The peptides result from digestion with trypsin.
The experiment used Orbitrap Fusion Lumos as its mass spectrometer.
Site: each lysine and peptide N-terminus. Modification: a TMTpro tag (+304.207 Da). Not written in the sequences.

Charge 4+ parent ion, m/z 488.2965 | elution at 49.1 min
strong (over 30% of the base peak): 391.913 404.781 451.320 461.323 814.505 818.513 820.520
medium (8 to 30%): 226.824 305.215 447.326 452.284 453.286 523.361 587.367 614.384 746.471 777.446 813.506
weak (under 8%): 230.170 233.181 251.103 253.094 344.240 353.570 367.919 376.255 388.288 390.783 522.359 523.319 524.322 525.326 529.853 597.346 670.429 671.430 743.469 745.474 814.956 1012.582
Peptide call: AKLHDYYK (prob. 99%)
Modifications: only the fixed ones
Error: +0.7 ppm
Intensity explained: 34%
Bond coverage: 7 of 7
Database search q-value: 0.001
Ion assignments:
305.215,intact tag
353.570,b4^3
376.255,b1
391.913,b5^3
404.781,b2^2
451.320,y1
461.323,b3^2
529.853,b4^2
587.367,b5^2
614.384,y2
777.446,y3